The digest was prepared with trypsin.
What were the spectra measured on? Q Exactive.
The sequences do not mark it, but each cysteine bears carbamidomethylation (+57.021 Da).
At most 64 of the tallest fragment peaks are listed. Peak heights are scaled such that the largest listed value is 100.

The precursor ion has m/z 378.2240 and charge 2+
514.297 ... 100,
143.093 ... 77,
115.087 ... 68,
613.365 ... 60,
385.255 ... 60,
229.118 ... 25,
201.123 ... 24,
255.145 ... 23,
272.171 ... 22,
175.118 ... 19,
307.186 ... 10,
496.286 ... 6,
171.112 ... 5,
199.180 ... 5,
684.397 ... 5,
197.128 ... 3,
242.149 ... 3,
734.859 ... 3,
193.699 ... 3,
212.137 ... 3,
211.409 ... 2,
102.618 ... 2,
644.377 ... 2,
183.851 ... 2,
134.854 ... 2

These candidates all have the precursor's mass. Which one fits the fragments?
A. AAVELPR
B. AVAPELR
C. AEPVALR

AAVELPR, candidate A.

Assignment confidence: 0.99
Fragment annotation: 514.297 y4; 115.087 a2; 613.365 y5; 385.255 y3; 229.118 VE internal; 201.123 VE-CO internal; 255.145 y2-NH3; 272.171 y2; 175.118 y1; 307.186 y5^2+; 496.286 y4-H2O; 171.112 AV internal; 684.397 y6; 242.149 b3